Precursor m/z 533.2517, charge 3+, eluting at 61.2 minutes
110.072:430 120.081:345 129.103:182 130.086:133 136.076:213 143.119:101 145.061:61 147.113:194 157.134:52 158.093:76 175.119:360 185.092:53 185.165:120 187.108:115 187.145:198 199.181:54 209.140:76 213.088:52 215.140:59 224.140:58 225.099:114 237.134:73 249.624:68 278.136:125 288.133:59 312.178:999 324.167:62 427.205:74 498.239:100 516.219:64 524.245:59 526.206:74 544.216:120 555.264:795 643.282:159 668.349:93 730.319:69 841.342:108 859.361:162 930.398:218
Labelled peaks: 312.18: y2+; 555.26: y5+; 110.07: H immonium; 175.12: y1+; 120.08: F immonium; 930.40: b9+; 859.36: b8+; 643.28: b6+; 278.14: y5++; 544.22: b5+; 187.11: int. VS; 225.10: int. SH; 841.34: b8-H2O+; 498.24: y4+; 668.35: y6+; 158.09: y1-NH3+; 209.14: int. HV-CO; 526.21: b5-H2O+; 427.21: y3+; 237.13: int. HV; 730.32: b7+; 249.62: y4++; 516.22: a5+; 324.17: int. SHV; 145.06: a2+
Assignment: DGFSHVSEAIGADHR
Match probability: 0.99
Other candidates: n/a
Precursor mass error: +3.2 ppm | Intensity explained: 76% | Backbone bonds with an ion: 10 of 14 | Residues the ladder does not order: D1-H5

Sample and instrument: The study covers Caenorhabditis elegans and Homo sapiens. Protease for the digest: trypsin. Instrument = Q Exactive HF; fragmentation = HCD.